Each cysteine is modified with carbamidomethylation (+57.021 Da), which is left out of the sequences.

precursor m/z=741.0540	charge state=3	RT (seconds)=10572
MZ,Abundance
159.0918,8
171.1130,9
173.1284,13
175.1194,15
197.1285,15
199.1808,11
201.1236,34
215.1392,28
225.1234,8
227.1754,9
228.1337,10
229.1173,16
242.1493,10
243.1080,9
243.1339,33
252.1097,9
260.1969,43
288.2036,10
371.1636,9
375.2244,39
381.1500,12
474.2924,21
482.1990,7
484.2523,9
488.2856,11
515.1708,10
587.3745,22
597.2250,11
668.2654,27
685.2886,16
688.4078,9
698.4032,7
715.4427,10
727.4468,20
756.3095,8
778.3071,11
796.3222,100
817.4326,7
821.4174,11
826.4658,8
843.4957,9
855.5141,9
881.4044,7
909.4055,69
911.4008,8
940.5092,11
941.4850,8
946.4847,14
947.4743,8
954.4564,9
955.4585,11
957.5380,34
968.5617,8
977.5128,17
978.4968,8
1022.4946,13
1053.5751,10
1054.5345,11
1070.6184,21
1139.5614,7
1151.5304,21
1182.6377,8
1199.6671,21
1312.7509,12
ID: GGHETDAQILELNQQLVDLK (prob. 99%)
Modified residues: none | Calculated mass: 2220.1386 Da | Precursor error: +0.7 ppm | Share of listed intensity explained: 70% | Bond coverage: 16 of 19 | Neutral mass: 2220.140 Da
Fragment annotation: y2 (260.20), y3 (375.22), y4 (474.29), y5 (587.37), y6 (715.44), y7 (843.50), y8 (957.54), y9 (1070.62), y10 (1199.67), y11 (1312.75), b3 (252.11), b4 (381.15), b5 (482.20), b6 (597.23), b7 (668.27), b8 (796.32), b9 (909.41), b10 (1022.49), b11 (1151.53), y6-17 (698.40), y7-17 (826.47), y8-17 (940.51), y10-17 (1182.64), b8-18 (778.31), int(IL-28) (199.18), int(DL-28) (201.12), int(LE-28) (215.14), int(LE-18) (225.12), int(IL) (227.18), int(LN) (228.13), int(DL) (229.12), int(QI) (242.15), int(NQ) (243.11), int(LE) (243.13), int(LNQQ) (484.25)

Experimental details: Sample species: Homo sapiens. Fragmentation by HCD.